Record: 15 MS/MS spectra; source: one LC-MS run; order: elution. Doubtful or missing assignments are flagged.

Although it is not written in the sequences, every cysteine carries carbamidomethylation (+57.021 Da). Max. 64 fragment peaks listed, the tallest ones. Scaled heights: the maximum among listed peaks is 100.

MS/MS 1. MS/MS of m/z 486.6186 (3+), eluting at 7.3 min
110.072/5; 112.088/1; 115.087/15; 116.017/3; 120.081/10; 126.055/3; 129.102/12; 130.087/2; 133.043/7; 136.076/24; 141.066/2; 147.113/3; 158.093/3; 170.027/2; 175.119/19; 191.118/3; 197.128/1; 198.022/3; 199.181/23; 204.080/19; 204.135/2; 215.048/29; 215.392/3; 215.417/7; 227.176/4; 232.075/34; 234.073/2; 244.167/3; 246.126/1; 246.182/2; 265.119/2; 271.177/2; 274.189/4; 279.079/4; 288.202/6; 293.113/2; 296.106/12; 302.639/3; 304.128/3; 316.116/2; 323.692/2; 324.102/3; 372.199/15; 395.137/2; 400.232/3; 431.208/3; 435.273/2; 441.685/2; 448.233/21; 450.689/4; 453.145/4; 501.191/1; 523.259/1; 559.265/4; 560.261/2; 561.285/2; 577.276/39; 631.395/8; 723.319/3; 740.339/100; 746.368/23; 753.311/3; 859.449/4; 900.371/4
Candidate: RLEKHYPVLFR
Certainty: 80%
Close rivals: another sequence or form (prob. 20%)
Fragment annotation:
immonium H: 110.072
immonium R-NH3: 112.088
immonium F: 120.081
immonium Y: 136.076
y1-NH3: 158.093
y1: 175.119
b3-H2O^2: 191.118
b5-H2O^2: 323.692
y3: 435.273
y5: 631.395

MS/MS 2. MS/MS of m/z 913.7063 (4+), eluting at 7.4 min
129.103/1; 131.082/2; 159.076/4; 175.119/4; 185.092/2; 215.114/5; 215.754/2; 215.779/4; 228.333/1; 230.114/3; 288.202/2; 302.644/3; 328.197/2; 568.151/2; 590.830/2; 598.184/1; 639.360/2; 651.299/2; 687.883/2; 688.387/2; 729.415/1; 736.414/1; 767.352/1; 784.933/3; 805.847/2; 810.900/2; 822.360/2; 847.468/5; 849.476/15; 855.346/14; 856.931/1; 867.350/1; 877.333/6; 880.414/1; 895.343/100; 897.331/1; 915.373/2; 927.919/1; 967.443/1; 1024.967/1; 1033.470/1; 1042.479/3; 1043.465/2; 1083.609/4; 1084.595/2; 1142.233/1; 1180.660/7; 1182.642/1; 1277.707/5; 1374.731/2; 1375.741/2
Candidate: SAAPSETHVSPSEETSQKETPPPPPPEKPKVEEK
Certainty: 90%
Fragment annotation:
y1-H2O: 129.103
a2: 131.082
b2: 159.076
b3: 230.114
y10^2: 590.830
y11^2: 639.360
y12^2: 687.883
y12^2 13C: 688.387
y6: 729.415
y13^2: 736.414
y14^2: 784.933
b9: 880.414
b10: 967.443
b20-H2O^2: 1033.470
b20^2: 1042.479
y9: 1083.609
y10: 1180.660
y11: 1277.707

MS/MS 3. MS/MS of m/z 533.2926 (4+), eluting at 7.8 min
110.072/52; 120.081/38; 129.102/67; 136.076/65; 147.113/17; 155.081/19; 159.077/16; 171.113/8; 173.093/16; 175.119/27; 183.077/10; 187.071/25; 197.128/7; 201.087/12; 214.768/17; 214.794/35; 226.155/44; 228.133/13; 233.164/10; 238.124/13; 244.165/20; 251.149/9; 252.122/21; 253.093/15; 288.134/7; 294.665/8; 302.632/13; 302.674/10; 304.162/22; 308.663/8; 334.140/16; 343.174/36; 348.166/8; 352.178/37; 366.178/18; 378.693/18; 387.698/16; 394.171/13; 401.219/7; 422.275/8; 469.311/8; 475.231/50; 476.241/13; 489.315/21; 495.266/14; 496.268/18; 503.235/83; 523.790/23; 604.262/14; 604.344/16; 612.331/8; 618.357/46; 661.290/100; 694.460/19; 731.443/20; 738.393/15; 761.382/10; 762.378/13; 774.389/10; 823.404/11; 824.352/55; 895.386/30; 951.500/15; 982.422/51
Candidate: EAPKPVVDAAEEEAPKPKPK
Certainty: 90%
Fragment annotation:
y1-H2O: 129.102
y1: 147.113
a2: 173.093
b2-H2O: 183.077
b2: 201.087
y2-H2O: 226.155
y2: 244.165
b6-H2O^2: 302.674
y4: 469.311
b6-H2O: 604.344
y11^2: 612.331
y6: 694.460

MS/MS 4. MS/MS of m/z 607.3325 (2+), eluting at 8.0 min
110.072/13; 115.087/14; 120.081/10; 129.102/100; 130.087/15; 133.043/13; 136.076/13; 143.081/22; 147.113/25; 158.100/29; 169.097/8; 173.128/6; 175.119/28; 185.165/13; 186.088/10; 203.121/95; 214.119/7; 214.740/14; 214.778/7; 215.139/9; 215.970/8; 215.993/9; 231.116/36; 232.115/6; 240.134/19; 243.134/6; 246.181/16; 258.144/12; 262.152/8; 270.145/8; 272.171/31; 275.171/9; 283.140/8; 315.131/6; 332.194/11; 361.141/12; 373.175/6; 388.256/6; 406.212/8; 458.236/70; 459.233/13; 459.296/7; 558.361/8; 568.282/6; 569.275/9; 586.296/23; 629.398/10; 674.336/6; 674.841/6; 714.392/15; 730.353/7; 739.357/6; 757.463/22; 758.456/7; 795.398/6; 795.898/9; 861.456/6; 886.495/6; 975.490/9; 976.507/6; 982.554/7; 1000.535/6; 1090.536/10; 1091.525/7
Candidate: AAANEGAAVALQK
Certainty: 99%
Fragment annotation:
a2: 115.087
y1-H2O: 129.102
y1-NH3: 130.087
b2: 143.081
y1: 147.113
b3: 214.119
y2-NH3: 258.144
y2: 275.171
y3: 388.256
y4: 459.296
y5: 558.361
y6: 629.398
y8: 757.463
y9: 886.495
y10: 1000.535

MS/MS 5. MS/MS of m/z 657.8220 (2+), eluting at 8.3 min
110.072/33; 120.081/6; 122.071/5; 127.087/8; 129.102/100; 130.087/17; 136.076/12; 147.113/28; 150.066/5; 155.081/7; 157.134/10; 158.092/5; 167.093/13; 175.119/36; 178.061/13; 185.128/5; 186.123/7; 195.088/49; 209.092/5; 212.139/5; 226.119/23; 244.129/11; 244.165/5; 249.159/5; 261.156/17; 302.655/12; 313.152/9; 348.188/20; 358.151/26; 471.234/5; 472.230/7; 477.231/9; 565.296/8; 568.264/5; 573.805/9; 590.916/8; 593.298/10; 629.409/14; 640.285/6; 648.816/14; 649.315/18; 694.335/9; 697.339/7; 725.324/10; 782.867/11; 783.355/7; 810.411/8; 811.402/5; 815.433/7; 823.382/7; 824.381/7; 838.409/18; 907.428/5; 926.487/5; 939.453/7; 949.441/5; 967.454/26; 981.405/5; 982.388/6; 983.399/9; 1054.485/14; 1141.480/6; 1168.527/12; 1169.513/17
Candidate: EYREFIESNK
Certainty: 99%
Fragment annotation:
immonium F: 120.081
y1-H2O: 129.102
y1-NH3: 130.087
immonium Y: 136.076
y1: 147.113
y2-NH3: 244.129
y2: 261.156
y3: 348.188
y4: 477.231
y9^2: 593.298
precursor-H2O^2: 648.816
precursor-H2O^2 13C: 649.315
b5: 725.324
a6: 810.411
b6: 838.409
a7: 939.453
b7-H2O: 949.441
b7: 967.454
b8: 1054.485
b9: 1168.527

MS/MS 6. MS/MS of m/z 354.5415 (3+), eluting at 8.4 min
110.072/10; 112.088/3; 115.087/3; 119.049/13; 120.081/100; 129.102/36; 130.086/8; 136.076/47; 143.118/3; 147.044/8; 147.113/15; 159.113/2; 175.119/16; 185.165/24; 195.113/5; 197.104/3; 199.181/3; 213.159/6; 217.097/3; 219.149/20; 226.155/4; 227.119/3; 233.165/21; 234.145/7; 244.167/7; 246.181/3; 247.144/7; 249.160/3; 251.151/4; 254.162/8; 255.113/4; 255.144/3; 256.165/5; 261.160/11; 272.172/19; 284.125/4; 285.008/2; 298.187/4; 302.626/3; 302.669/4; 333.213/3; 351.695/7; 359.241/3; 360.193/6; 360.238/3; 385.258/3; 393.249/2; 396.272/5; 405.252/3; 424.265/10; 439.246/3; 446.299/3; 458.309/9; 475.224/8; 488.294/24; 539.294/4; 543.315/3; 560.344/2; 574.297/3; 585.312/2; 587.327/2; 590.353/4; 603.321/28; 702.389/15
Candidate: VFLVDGAGRK
Certainty: 99%
Fragment annotation:
immonium R-NH3: 112.088
immonium F: 120.081
y1-H2O: 129.102
y1-NH3: 130.086
y1: 147.113
a2: 219.149
b2: 247.144
y7^2: 351.695
y3: 360.238
y5: 488.294
y6-H2O: 585.312
y6: 603.321
b7: 702.389

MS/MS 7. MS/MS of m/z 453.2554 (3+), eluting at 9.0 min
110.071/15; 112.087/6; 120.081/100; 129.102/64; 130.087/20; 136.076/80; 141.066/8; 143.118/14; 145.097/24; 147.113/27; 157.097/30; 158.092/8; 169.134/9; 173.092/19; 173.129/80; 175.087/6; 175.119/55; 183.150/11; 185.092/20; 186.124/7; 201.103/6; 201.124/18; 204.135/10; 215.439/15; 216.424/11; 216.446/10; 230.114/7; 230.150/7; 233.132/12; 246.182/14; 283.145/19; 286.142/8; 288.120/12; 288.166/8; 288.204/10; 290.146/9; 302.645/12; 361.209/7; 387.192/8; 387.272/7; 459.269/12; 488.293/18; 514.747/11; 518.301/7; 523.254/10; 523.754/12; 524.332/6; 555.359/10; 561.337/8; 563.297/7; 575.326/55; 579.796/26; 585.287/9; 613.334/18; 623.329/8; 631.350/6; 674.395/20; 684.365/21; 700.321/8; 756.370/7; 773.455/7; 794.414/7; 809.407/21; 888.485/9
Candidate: SPITADVVSGAGKR
Certainty: 99%
Fragment annotation:
immonium R-NH3: 112.087
a2: 157.097
y1-NH3: 158.092
y1: 175.119
b2: 185.092
internal ADV: 286.142
internal TAD: 288.120
y6^2: 288.166
y5: 488.293
y6: 575.326
b6: 585.287
y7: 674.395
y8: 773.455
y9: 888.485

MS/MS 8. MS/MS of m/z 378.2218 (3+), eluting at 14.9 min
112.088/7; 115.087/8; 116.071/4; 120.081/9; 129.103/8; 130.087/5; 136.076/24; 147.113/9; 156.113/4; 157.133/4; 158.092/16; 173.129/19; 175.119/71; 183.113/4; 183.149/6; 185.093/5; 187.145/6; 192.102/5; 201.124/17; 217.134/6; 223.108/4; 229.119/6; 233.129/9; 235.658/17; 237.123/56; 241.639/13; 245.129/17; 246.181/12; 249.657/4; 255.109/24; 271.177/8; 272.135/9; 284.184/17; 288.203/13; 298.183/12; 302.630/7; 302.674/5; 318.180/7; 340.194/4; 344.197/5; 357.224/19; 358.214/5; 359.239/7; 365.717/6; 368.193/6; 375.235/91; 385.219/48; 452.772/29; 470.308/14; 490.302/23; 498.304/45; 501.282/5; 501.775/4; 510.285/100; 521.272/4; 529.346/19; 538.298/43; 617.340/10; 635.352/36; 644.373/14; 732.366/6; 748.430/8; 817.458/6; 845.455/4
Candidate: IDRLPYSIR
Certainty: 99%
Fragment annotation:
immonium R-NH3: 112.088
immonium Y: 136.076
y1-NH3: 158.092
y1: 175.119
a2: 201.124
b2: 229.119
b4^2: 249.657
y2-NH3: 271.177
internal DR: 272.135
y2: 288.203
b5^2: 298.183
y5^2: 318.180
a3: 357.224
y6-H2O^2: 365.717
b3-NH3: 368.193
y3: 375.235
b3: 385.219
y7^2: 452.772
a4: 470.308
b4: 498.304
y8-H2O^2: 501.282
y8-NH3^2: 501.775
y8^2: 510.285
y4-NH3: 521.272
y4: 538.298
y5-H2O: 617.340
y5: 635.352
y6: 748.430
a7: 817.458
b7: 845.455

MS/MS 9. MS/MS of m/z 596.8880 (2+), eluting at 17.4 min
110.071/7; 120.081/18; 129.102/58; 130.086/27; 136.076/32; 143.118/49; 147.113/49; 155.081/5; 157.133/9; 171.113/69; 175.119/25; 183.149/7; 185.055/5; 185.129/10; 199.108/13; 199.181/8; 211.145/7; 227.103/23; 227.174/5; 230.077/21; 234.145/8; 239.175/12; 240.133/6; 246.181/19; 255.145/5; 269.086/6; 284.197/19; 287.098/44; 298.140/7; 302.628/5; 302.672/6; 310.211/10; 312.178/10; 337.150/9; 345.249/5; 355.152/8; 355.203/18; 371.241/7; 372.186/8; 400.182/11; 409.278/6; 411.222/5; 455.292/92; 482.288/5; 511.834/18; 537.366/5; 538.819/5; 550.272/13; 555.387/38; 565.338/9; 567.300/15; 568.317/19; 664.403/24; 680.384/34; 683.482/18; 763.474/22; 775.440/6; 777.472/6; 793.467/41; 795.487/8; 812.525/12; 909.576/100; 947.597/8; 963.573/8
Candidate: GLLPEKPIVVK
Certainty: 99%
Fragment annotation:
y1-H2O: 129.102
y1-NH3: 130.086
a2: 143.118
y1: 147.113
b2: 171.113
internal LP-CO: 183.149
internal PE-CO: 199.108
internal LL-CO: 199.181
internal LP: 211.145
internal PE: 227.103
internal LL: 227.174
y2: 246.181
b3: 284.197
internal PIV: 310.211
y3: 345.249
internal PIVV: 409.278
y8^2: 455.292
y9^2: 511.834
y5: 555.387
internal PEKPI: 565.338
internal PEKPIV: 664.403
y6: 683.482
y7: 812.525
y8: 909.576
b9: 947.597

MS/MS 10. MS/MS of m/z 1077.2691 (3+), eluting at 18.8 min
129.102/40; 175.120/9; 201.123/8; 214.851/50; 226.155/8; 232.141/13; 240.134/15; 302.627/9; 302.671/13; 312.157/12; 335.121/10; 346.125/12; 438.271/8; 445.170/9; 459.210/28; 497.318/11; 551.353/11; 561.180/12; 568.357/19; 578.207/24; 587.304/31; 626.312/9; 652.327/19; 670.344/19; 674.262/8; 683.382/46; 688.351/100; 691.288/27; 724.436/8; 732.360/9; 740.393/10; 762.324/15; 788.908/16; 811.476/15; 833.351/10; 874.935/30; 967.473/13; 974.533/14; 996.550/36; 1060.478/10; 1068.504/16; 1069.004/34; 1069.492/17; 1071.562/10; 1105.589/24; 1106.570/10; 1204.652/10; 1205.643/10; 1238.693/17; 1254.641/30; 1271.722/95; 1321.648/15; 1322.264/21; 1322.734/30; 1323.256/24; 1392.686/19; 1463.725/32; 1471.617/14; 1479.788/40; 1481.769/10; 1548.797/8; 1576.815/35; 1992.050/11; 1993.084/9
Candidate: ISEEKTPGGILLPTSVKPKPQGGEVVAVGEGR
Certainty: 90%
Fragment annotation:
y1: 175.120
b2: 201.123
y2: 232.141
b3-H2O: 312.157
internal SEE: 346.125
internal PGGIL: 438.271
b4: 459.210
internal PGGILL: 551.353
b5: 587.304
b6-H2O: 670.344
b6: 688.351
y15^2: 740.393
y20^2: 996.550
b12: 1238.693
y13: 1254.641
y26^2: 1271.722
y27^2: 1322.264
y15: 1479.788

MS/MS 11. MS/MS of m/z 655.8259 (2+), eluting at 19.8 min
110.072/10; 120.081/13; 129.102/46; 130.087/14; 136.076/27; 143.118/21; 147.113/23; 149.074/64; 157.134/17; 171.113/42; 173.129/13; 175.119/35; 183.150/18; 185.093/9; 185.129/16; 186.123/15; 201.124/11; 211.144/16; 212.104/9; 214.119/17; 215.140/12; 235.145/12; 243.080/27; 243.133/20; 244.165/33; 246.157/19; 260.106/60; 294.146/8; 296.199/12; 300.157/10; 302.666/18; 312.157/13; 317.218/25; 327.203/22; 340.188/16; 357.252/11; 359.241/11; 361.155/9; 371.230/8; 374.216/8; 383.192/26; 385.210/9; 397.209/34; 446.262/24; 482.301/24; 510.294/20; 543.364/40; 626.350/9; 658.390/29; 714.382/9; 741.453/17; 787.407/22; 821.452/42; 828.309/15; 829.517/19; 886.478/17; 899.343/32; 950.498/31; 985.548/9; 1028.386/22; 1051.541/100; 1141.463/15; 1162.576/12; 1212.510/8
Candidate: MQTEYDALLAR
Certainty: 99%
Fragment annotation:
immonium Y: 136.076
y1: 175.119
b2-NH3: 243.080
y2: 246.157
b2: 260.106
internal DAL: 300.157
y3: 359.241
b3: 361.155
y5: 543.364
y6: 658.390
y7: 821.452
y8: 950.498
y9: 1051.541
y10-NH3: 1162.576

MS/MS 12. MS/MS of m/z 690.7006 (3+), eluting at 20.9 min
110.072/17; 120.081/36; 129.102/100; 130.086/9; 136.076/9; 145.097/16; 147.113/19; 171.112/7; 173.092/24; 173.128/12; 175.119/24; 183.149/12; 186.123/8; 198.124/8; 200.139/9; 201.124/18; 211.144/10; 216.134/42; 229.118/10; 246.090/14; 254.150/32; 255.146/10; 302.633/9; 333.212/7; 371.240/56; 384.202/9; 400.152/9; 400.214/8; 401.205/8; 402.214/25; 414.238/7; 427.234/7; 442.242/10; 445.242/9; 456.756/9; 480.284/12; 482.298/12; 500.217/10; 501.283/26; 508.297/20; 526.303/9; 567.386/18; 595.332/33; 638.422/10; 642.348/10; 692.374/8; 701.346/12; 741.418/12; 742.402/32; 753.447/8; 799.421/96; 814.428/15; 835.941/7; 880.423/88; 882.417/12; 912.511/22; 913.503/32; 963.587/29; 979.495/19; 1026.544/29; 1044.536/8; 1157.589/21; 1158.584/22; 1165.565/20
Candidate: ATVEGKDLVMNLGFSHPVR
Certainty: 99%
Fragment annotation:
immonium H: 110.072
immonium F: 120.081
a2: 145.097
internal LG: 171.112
b2: 173.092
internal TV-CO: 173.128
y1: 175.119
y3^2: 186.123
internal TV: 201.124
internal VE: 229.118
internal MN: 246.090
b3-H2O: 254.150
y3: 371.240
y7^2: 400.214
b4: 401.205
internal VEGK: 414.238
y8^2: 456.756
y4: 508.297
y5: 595.332
b7: 701.346
y6: 742.402
y7: 799.421
b8: 814.428
y8: 912.511
b9: 913.503
y9: 1026.544
b10: 1044.536
y10: 1157.589
b11: 1158.584

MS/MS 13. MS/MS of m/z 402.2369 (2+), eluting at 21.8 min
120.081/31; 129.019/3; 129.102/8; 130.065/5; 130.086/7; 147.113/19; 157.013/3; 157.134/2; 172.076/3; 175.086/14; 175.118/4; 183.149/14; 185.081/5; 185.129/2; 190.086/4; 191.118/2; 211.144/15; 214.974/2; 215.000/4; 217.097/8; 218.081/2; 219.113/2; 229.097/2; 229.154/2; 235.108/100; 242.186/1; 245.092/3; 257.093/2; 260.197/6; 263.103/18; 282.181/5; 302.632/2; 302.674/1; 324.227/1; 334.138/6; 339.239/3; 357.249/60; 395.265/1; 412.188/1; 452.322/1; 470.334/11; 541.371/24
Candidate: DFALPLK
Certainty: 99%
Fragment annotation:
immonium F: 120.081
y1-H2O: 129.102
y1-NH3: 130.086
y1: 147.113
internal AL-CO: 157.134
internal LP-CO: 183.149
internal AL: 185.129
internal FA-CO: 191.118
internal LP: 211.144
internal FA: 219.113
a2: 235.108
y2-H2O: 242.186
b2-H2O: 245.092
y2: 260.197
b2: 263.103
internal ALP: 282.181
internal LPL: 324.227
b3: 334.138
y3-H2O: 339.239
y3: 357.249
internal ALPL: 395.265
y4-H2O: 452.322
y4: 470.334
y5: 541.371

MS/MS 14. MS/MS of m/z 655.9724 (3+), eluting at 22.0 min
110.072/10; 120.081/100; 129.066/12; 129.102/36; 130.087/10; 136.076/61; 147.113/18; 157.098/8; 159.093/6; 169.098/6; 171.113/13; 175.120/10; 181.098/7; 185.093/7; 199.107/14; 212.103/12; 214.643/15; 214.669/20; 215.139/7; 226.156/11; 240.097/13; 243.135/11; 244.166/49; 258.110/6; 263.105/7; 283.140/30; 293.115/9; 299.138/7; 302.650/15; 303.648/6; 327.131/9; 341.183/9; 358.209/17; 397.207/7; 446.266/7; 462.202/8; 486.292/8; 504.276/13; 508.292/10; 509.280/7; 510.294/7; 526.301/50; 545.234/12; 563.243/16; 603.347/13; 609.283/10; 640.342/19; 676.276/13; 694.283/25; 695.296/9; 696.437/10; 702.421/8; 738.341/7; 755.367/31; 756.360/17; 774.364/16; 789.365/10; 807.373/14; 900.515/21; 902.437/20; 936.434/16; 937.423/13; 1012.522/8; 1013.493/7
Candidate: TPNSYMLEQFDNPANPK
Certainty: 99%
Fragment annotation:
immonium F: 120.081
y1-H2O: 129.102
y1-NH3: 130.087
immonium Y: 136.076
y1: 147.113
internal PA: 169.098
a2: 171.113
b2-H2O: 181.098
b2: 199.107
internal PN: 212.103
internal LE-CO: 215.139
y2-H2O: 226.156
internal EQ-H2O: 240.097
internal LE: 243.135
y2: 244.166
internal EQ: 258.110
internal FD: 263.105
internal NPA: 283.140
internal DNP: 327.131
y3-NH3: 341.183
y3: 358.209
internal PNSY: 462.202
y5: 526.301
b5-H2O: 545.234
b5: 563.243
y6: 640.342
b6-H2O: 676.276
b6: 694.283
y7-NH3: 738.341
y7: 755.367
b7-H2O: 789.365
b7: 807.373
y8: 902.437

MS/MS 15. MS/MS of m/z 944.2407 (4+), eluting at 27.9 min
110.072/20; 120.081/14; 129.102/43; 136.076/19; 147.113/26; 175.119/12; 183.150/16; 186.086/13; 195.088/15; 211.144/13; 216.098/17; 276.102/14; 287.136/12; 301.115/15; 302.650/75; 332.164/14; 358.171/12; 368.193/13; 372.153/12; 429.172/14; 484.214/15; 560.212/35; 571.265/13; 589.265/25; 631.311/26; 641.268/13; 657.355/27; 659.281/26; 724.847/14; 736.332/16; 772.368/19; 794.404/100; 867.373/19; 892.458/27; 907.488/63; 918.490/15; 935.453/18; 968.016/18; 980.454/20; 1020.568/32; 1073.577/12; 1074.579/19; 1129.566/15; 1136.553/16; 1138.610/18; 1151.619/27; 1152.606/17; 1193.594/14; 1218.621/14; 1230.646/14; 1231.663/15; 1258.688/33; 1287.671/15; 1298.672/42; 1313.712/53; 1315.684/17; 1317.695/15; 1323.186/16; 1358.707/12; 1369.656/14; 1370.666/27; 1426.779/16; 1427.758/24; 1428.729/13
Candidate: DAGGAGMVLANTAANGQELVADAHLLPAAGVGEKEGSAIK
Certainty: 90%
Fragment annotation:
immonium H: 110.072
y1-H2O: 129.102
y1: 147.113
internal AGG: 186.086
a3: 216.098
internal ANT: 287.136
b4: 301.115
internal ANTA: 358.171
b5: 372.153
b6: 429.172
b7: 560.212
b8-H2O: 641.268
y14^2: 657.355
b8: 659.281
b9: 772.368
y9: 918.490
y22^2: 1073.577
y11: 1074.579
y25^2: 1230.646
y26^2: 1287.671
y14: 1313.712
y27^2: 1323.186
y28^2: 1358.707
b30-NH3^2: 1370.666
y15: 1426.779
b31^2: 1428.729

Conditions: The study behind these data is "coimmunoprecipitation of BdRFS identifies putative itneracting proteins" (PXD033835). The sample comes from Brachypodium distachyon. The sample: material: leaf; health: healthy; extract: co-immunoprecipitation eluate, in-gel trypsin digest. For digestion, trypsin was used. Peptides were fragmented with HCD and the spectra were recorded on Q Exactive HF.